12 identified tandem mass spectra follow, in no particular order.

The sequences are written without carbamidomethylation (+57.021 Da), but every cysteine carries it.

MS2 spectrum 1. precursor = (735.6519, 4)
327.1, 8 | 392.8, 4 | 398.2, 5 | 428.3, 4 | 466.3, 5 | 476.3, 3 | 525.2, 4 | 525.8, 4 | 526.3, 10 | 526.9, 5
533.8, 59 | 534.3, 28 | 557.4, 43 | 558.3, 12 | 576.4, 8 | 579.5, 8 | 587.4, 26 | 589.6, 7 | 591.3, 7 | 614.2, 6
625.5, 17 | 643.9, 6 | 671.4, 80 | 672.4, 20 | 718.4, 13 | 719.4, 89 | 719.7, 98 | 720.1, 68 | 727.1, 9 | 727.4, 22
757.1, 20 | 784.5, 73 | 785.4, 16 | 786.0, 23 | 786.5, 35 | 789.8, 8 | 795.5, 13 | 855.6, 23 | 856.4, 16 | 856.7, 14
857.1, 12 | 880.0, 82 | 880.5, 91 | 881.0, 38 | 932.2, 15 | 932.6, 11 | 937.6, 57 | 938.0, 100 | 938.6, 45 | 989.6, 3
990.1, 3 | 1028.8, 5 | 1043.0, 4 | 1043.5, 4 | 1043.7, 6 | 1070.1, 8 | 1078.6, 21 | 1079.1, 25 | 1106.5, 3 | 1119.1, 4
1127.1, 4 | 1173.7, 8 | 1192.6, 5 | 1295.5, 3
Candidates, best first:
1) RPIVIPM[Oxidation]DIVVHAIGMDPNALNPEIAK	0.98
Calculated mass: 2938.5773 Da
Bond coverage: 11 of 26
Residues whose order the peaks leave open: R1-V4, P6-I9, V10-I14, G15-M16, P18-N19, P23-A26
Assigned peaks:
557.4: y_5
671.4: y_6 +N
784.5: y_7 +L
392.8: y_7++
855.6: y_8 +A
428.3: y_8++
533.8: y_10++ +PN
466.3: b_4
579.5: b_5 +I
526.3: b_9++
786.0: b_14++
880.0: b_16++ +GM
587.4: b_16+++
937.6: b_17++ +D
1043.0: b_19++ +PN
1078.6: b_20++ +A
719.7: b_20+++
757.1: b_21+++ +L
932.2: b_26+++
625.5: b_11++ or b_17+++
795.5: a_7 or b_22+++
558.3: y_5 13C
672.4: y_6 13C
785.4: y_7 13C

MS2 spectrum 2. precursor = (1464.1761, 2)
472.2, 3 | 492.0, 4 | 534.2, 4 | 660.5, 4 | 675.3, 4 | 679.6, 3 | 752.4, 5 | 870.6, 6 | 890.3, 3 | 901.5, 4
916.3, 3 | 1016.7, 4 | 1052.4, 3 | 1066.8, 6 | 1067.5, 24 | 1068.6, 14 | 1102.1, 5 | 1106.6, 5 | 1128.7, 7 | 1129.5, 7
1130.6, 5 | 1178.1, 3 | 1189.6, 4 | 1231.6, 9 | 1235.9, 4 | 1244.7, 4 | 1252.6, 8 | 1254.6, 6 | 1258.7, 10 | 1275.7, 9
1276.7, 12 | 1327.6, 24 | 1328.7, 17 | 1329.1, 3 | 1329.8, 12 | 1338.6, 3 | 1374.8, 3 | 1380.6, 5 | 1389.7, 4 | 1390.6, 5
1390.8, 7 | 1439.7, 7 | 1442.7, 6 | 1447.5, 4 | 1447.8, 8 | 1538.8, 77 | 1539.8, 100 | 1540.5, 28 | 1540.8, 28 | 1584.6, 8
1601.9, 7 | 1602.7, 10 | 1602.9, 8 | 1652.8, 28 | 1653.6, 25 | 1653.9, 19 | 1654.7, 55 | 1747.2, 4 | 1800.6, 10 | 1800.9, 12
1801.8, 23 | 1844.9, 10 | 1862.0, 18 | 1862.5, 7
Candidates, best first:
1) NIMEQVADNIFNPNPYYQQGGDMIR	0.90
Calculated mass: 2926.3378 Da
Bond coverage: 7 of 24
Residues whose order the peaks leave open: N1-D8, N9-I10, P13-N14, P15-Y16, Y17-G21, D22-R25
Assigned peaks:
534.2: y_4
1067.5: y_9
1327.6: y_11 +PY
1538.8: y_13 +PN
1652.8: y_14 +N
901.5: b_8
1128.7: b_10 +NI
1275.7: b_11 +F
1389.7: b_12 +N
1258.7: b_11-NH3
1068.6: y_9 13C
1328.7: y_11 13C
1653.6: y_14 13C

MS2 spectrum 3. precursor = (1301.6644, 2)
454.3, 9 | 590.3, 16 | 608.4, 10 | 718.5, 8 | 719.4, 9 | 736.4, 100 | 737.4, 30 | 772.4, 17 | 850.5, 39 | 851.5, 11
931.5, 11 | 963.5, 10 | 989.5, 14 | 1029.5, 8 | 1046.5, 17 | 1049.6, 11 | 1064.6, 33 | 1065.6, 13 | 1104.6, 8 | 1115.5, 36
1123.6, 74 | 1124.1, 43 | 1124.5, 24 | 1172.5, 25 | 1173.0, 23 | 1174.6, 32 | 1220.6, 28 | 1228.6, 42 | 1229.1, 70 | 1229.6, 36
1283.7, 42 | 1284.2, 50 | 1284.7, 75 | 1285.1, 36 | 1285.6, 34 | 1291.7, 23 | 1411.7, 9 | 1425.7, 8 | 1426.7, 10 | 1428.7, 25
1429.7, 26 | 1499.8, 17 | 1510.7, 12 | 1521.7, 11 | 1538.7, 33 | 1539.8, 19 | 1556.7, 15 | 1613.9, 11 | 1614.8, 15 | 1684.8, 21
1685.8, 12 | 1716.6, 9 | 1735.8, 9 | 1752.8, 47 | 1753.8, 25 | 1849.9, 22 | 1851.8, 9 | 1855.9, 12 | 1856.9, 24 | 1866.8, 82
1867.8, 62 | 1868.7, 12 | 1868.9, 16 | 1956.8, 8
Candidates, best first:
1) KLDMASTGNAGGAHNLTLNPGQGHLK	0.99
Calculated mass: 2601.3082 Da
Bond coverage: 15 of 25
Organism: Acidithiobacillus caldus
Residues whose order the peaks leave open: K1-D3, M4-S6, G8-N9, P20-Q22, G23-K26
Assigned peaks:
454.3: y_4
736.4: y_7 +PGQ
850.5: y_8 +N
963.5: y_9 +L
1064.6: y_10 +T
1291.7: y_12 +NL
1428.7: y_13 +H
1499.8: y_14 +A
1556.7: y_15 +G
1613.9: y_16 +G
1684.8: y_17 +A
1855.9: y_19 +GN
1956.8: y_20 +T
1123.6: y_23++ +MAS
989.5: b_10
1046.5: b_11 +G
1174.6: b_13 +GA
1425.7: b_15 +HN
1538.7: b_16 +L
1752.8: b_18 +TL
1866.8: b_19 +N
718.5: y_7-H2O
1411.7: y_13-NH3
1029.5: b_11-NH3
1521.7: b_16-NH3
1735.8: b_18-NH3
1849.9: b_19-NH3
1510.7: a_16
719.4: a_7 or y_7-NH3
1228.6: b_25++ or y_25-H2O++
737.4: y_7 13C
851.5: y_8 13C
1065.6: y_10 13C
1429.7: y_13 13C
1685.8: y_17 13C
1753.8: b_18 13C
1867.8: b_19 13C

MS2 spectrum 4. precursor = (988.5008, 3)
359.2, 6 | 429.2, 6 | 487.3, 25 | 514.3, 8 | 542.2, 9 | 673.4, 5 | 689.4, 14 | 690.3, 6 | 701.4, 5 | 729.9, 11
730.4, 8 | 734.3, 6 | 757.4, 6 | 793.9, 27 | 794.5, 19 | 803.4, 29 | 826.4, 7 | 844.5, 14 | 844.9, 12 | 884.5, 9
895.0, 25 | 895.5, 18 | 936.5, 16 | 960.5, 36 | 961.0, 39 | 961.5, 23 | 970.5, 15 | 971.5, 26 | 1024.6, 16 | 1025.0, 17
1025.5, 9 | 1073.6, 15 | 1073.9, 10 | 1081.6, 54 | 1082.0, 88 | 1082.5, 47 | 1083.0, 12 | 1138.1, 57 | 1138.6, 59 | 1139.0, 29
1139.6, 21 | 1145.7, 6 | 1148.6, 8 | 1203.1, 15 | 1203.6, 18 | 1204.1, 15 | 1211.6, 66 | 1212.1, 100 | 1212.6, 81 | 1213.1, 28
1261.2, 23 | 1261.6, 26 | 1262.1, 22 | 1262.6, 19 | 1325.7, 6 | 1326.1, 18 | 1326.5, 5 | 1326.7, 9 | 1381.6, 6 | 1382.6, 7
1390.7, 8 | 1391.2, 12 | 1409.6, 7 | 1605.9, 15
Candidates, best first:
1) IAEEVFLNQMTTGAGNDIERATDLARK	0.99
Calculated mass: 2962.4818 Da
Bond coverage: 15 of 26
Organism: Acidithiobacillus caldus
Residues whose order the peaks leave open: I1-A2, G13-A14, N16-D23, L24-R26
Assigned peaks:
487.3: y_4
701.4: y_12++
729.9: y_13++ +G
793.9: y_15++ +GA
844.5: y_16++ +T
895.0: y_17++ +T
960.5: y_18++ +M
1025.0: y_19++ +Q
1082.0: y_20++ +N
1138.6: y_21++ +L
1211.6: y_22++ +F
1261.6: y_23++ +V
1326.1: y_24++ +E
884.5: y_24+++
1390.7: y_25++ +E
542.2: b_5
689.4: b_6 +F
1409.6: b_26++
514.3: a_5
690.3: b_6 13C

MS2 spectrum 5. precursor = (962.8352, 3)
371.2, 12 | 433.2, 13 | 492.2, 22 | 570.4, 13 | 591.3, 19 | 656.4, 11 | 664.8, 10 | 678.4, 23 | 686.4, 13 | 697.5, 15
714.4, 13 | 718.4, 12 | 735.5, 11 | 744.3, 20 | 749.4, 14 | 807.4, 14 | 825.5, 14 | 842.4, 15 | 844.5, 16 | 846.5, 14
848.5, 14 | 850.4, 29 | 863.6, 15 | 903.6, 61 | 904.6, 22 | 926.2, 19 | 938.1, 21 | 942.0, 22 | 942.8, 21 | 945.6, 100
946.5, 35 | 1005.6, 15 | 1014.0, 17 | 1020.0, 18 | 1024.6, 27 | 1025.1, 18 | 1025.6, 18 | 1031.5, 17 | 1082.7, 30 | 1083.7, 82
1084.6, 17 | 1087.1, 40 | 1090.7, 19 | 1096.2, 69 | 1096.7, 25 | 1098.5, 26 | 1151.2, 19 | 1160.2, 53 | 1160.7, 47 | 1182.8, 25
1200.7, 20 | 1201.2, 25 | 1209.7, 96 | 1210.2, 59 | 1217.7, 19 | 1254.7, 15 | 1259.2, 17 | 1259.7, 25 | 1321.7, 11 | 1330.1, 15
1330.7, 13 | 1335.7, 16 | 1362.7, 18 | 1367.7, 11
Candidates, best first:
1) DLAAVVQPAELLFVVDAMTGQDAVNTAK	0.90
Calculated mass: 2885.4845 Da
Bond coverage: 10 of 27
Organism: Acidithiobacillus caldus
Residues whose order the peaks leave open: D1-L2, V5-Q7, P8-F13, D16-M18, D22-V24, N25-K28
Assigned peaks:
433.2: y_4
718.4: y_7 +DAV
846.5: y_8 +Q
903.6: y_9 +G
1321.7: y_13
1330.1: y_26++
371.2: b_4
697.5: b_7 +VVQ
1367.7: b_13
942.0: b_18++
848.5: b_9-NH3
1090.7: b_11-NH3
904.6: y_9 13C

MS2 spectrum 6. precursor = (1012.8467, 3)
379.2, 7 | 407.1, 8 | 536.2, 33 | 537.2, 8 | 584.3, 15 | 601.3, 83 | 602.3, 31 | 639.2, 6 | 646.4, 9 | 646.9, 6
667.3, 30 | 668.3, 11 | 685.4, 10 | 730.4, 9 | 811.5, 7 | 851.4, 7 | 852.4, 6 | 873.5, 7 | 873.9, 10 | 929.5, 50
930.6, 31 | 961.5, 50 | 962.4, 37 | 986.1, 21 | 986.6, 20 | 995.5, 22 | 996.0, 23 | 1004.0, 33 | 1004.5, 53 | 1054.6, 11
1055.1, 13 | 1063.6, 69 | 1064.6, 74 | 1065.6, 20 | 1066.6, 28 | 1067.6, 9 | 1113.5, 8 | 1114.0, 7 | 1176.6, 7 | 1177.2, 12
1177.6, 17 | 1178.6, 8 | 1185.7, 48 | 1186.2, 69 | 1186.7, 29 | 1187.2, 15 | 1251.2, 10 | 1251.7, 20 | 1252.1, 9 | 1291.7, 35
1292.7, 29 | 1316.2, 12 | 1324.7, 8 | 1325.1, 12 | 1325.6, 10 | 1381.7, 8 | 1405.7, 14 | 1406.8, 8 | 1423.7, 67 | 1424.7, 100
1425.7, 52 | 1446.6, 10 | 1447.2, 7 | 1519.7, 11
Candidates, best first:
1) [Gln->pyro-Glu]-QTGHEMPSSKPILEINPQHPMLAQIEK	0.90
Calculated mass: 3035.5209 Da
Bond coverage: 9 of 26
Organism: Acidithiobacillus caldus
Residues whose order the peaks leave open: Q1-H4, P7-S8, S9-I15, P17-Q18, P20-Q24, I25-K27
Assigned peaks:
929.5: y_8
1066.6: y_9 +H
1291.7: y_11 +PQ
646.4: y_11++
1405.7: y_12 +N
1185.7: y_21++
1251.2: y_22++ +M
407.1: b_4
536.2: b_5 +E
667.3: b_6 +M
851.4: b_8 +PS
873.5: b_16++
1054.6: b_19++ +PQH
1325.1: b_24++
1177.6: y_10-NH3
379.2: a_4
986.1: y_17++ or b_18++
537.2: b_5 13C
668.3: b_6 13C
930.6: y_8 13C
1067.6: y_9 13C
1178.6: y_10-NH3 13C
1292.7: y_11 13C
1406.8: y_12 13C

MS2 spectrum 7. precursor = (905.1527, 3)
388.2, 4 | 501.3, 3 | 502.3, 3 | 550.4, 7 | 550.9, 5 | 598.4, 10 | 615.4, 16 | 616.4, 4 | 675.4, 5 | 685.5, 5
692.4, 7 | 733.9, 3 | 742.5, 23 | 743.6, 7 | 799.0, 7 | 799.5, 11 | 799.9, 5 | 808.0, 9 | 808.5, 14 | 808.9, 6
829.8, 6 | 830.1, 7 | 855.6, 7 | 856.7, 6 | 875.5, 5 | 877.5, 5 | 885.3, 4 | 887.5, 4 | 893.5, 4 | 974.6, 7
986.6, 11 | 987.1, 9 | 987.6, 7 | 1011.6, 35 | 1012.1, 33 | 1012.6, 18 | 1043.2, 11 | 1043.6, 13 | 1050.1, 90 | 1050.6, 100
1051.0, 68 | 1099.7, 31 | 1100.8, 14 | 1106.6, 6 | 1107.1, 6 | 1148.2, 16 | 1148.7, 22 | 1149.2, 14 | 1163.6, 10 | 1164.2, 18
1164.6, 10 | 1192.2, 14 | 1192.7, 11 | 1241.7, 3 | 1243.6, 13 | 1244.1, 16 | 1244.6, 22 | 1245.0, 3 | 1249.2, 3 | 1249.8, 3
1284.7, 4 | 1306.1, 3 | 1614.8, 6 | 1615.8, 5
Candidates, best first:
1) MTVSPIPSYHTGVMLPFLGSPGLIAK	0.90
Calculated mass: 2712.4383 Da
Bond coverage: 8 of 25
Organism: Acidithiobacillus caldus
Residues whose order the peaks leave open: M1-S4, P5-I6, P7-L15, P16-F17, G22-K26
Assigned peaks:
501.3: y_5
598.4: y_6 +P
685.5: y_7 +S
742.5: y_8 +G
855.6: y_9 +L
1099.7: y_11 +PF
550.4: y_11++
1043.2: y_20++
1148.2: y_22++ +PI
1614.8: b_15
808.0: b_15++
986.6: b_18++ +PFL
1107.1: b_21++ +GSP
799.0: b_15-H2O++
1243.6: a_12
743.6: y_8 13C
1100.8: y_11 13C
1615.8: b_15 13C

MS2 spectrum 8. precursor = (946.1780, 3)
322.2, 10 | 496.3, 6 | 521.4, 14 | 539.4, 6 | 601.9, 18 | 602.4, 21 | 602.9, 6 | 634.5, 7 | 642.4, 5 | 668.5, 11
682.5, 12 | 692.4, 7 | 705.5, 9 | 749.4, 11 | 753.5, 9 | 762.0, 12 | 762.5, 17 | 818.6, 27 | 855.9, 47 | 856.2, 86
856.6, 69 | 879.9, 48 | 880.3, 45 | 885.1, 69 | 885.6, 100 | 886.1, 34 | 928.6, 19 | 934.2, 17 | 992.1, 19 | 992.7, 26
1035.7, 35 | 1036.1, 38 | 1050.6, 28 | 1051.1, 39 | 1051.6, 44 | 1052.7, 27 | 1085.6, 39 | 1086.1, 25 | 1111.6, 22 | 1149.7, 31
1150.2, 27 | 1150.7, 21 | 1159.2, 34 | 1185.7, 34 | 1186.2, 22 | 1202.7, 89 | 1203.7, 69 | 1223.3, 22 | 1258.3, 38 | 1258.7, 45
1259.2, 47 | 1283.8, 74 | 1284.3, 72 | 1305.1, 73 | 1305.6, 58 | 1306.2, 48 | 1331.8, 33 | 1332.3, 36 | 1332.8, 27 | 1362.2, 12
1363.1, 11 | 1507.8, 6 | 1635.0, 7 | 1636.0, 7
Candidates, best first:
1) SLAPVAEVSTLPARELPVDEGALQAFR	0.90
Calculated mass: 2835.5131 Da
Bond coverage: 13 of 26
Organism: Acidithiobacillus caldus
Residues whose order the peaks leave open: S1-A3, P4-A6, T10-L11, P12-L16, P17-E20, Q24-A25
Assigned peaks:
322.2: y_2 +FR
521.4: y_4 +QA
634.5: y_5 +L
705.5: y_6 +A
762.5: y_7 +G
1202.7: y_11
601.9: y_11++
885.1: y_16++
992.1: y_18++ +TL
1035.7: y_19++ +S
1149.7: y_21++ +EV
856.2: y_24+++ +PVA
539.4: b_6
668.5: b_7 +E
1635.0: b_16
1258.3: b_25++
1331.8: b_26++ +F
749.4: b_8-H2O
1050.6: b_11-H2O
1203.7: y_11 13C
1636.0: b_16 13C

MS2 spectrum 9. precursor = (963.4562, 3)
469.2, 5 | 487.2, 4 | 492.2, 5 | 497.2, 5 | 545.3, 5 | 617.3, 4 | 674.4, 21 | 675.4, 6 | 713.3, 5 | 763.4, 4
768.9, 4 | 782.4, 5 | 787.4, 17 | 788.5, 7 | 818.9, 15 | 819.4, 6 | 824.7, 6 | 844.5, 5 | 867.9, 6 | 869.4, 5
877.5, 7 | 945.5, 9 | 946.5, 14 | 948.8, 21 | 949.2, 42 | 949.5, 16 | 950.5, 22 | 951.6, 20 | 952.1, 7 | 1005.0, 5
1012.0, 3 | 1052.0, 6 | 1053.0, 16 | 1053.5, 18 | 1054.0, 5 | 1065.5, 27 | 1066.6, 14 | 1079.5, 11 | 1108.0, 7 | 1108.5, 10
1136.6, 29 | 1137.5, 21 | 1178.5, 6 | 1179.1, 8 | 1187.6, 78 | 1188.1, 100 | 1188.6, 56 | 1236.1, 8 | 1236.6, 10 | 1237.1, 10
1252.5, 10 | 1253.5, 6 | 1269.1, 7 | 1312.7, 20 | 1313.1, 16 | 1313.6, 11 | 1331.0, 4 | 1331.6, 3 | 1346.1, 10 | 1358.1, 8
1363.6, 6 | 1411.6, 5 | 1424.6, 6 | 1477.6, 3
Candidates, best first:
1) YTSYPTAPHFSPQFGAADYIEQLER	0.99
Calculated mass: 2887.3453 Da
Bond coverage: 14 of 24
Organism: Acidithiobacillus caldus
Residues whose order the peaks leave open: Y1-T2, P5-T6, P8-S11, P12-Q13, F14-A16, L23-R25
Assigned peaks:
545.3: y_4
674.4: y_5 +E
787.4: y_6 +I
950.5: y_7 +Y
1065.5: y_8 +D
1136.6: y_9 +A
1411.6: y_12 +FGA
818.9: y_14++ +PQ
1053.0: y_18++
1188.1: y_21++ +PTA
1269.1: y_22++ +Y
1312.7: y_23++ +S
713.3: b_6
1252.5: b_11
1477.6: b_13 +PQ
1108.0: b_20++
1237.1: b_22++ +EQ
1079.5: y_19-H2O++
497.2: b_4-H2O
1331.6: b_12-H2O
867.9: b_16-H2O++
487.2: a_4
788.5: y_6 13C
1066.6: y_8 13C
1137.5: y_9 13C
1253.5: b_11 13C

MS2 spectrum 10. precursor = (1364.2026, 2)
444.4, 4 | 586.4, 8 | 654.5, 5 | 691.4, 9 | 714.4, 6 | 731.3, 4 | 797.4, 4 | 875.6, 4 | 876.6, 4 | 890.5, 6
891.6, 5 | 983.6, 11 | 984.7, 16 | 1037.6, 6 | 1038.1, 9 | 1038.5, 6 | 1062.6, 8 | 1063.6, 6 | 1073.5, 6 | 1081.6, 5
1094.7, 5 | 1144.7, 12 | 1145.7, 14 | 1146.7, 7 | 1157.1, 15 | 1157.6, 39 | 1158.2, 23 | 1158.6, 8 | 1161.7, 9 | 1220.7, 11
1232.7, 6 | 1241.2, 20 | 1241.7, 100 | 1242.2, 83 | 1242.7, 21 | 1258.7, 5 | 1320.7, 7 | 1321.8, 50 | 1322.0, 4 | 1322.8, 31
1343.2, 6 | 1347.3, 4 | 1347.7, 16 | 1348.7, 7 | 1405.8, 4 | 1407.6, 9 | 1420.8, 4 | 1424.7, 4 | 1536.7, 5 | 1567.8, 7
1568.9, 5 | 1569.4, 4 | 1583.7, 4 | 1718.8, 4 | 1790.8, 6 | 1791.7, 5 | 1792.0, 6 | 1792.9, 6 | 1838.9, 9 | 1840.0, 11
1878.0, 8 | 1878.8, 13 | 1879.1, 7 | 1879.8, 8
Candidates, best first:
1) FVPAPAAPVSPSASEVGASDFSIVTPAR	0.90
Calculated mass: 2726.3915 Da
Bond coverage: 8 of 27
Organism: Acidithiobacillus caldus
Residues whose order the peaks leave open: F1-V2, P3-A4, P5-A7, P8-V9, P11-V16, G17-D20, F21-V24, T25-R28
Assigned peaks:
444.4: y_4
890.5: y_8
1220.7: y_12
1790.8: y_18
1878.0: y_19 +S
1037.6: y_21++ +PV
1157.1: y_24++ +PAA
1241.2: y_26++ +PA
654.5: b_7
1145.7: y_11-H2O
1536.7: a_17
1791.7: y_18 13C

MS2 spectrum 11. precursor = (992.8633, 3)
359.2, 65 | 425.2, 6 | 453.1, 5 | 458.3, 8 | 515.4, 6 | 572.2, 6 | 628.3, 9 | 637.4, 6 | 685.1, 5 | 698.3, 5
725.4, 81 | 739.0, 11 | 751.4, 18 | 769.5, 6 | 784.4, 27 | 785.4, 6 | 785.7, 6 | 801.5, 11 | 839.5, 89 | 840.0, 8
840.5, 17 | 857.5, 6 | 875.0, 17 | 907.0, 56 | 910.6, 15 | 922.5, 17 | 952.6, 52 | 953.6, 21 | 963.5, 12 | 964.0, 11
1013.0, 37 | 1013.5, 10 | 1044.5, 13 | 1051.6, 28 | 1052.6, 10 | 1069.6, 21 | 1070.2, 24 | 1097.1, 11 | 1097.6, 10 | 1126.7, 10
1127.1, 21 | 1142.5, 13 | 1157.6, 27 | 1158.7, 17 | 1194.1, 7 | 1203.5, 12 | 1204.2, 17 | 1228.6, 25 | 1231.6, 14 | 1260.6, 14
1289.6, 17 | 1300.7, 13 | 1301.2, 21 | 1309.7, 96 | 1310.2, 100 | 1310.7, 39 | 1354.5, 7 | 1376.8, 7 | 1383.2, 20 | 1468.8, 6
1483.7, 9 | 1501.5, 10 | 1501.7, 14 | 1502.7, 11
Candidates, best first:
1) IVPVEDMPYLADGTPVDIVLNPLGVPSR	0.90
Calculated mass: 2975.5678 Da
Bond coverage: 14 of 27
Residues whose order the peaks leave open: I1-M7, P8-Y9, D12-T14, P15-D17, P26-R28
Assigned peaks:
359.2: y_3 +PSR
458.3: y_4 +V
515.4: y_5 +G
628.3: y_6 +L
725.4: y_7 +P
839.5: y_8 +N
952.6: y_9 +L
1051.6: y_10 +V
875.0: y_17++
910.6: y_18++ +A
1097.1: y_21++ +PYL
784.4: b_7
1044.5: b_9 +PY
1157.6: b_10 +L
1228.6: b_11 +A
1501.7: b_14 +DGT
751.4: b_14++
907.0: b_17++ +PVD
963.5: b_18++ +I
1013.0: b_19++ +V
1069.6: b_20++ +L
1126.7: b_21++ +N
1231.6: b_23++ +PL
1260.6: b_24++ +G
1309.7: b_25++ +V
1483.7: b_14-H2O
1300.7: b_25-H2O++
785.4: b_7 13C
953.6: y_9 13C
1052.6: y_10 13C
1158.7: b_10 13C
1502.7: b_14 13C

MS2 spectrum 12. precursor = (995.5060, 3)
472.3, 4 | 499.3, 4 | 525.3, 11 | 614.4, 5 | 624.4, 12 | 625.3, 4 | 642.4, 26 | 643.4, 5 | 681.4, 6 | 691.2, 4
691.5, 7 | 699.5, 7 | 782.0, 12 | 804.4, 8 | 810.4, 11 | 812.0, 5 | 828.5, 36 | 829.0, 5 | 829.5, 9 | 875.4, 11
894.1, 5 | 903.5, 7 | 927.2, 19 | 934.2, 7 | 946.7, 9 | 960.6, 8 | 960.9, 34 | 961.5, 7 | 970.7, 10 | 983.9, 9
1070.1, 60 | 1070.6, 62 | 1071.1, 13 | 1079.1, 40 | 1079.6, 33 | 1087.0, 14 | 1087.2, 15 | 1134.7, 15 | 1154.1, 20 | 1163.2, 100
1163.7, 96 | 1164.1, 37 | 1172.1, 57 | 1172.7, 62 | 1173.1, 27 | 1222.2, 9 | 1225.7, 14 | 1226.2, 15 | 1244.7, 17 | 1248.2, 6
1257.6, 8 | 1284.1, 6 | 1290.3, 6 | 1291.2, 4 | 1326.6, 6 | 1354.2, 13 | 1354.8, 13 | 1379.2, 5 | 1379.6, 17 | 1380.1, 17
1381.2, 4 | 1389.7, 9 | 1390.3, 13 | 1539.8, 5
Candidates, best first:
1) TADIAAVGEPVVGTQAMGEAVAAALREQATS	0.90
Calculated mass: 2983.4921 Da
Bond coverage: 12 of 30
Organism: Acidithiobacillus caldus
Residues whose order the peaks leave open: T1-A5, A6-V7, P10-A22, T30-S31
Assigned peaks:
691.5: y_6
804.4: y_7 +L
875.4: y_8 +A
946.7: y_9 +A
1079.1: y_22++
1172.1: y_24++ +GE
472.3: b_5
642.4: b_7 +AV
699.5: b_8 +G
828.5: b_9 +E
1225.7: b_26++
1290.3: b_27++ +E
1354.2: b_28++ +Q
1389.7: b_29++ +A
894.1: y_18-H2O++
1070.1: y_22-H2O++
1134.7: y_23-H2O++
1163.2: y_24-H2O++
1248.2: y_26-H2O++
525.3: b_6-H2O
624.4: b_7-H2O
681.4: b_8-H2O
810.4: b_9-H2O
614.4: a_7
625.3: b_7-H2O 13C
643.4: b_7 13C

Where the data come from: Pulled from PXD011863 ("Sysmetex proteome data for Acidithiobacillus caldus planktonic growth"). The specimen is from Acidithiobacillus caldus. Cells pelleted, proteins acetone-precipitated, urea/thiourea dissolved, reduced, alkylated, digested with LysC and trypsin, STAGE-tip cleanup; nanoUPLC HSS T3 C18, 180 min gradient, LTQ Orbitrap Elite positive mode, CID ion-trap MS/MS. Proteins were digested with trypsin. Measured on LTQ Orbitrap Elite. Fragment masses are of low resolution, good to about 0.5 m/z.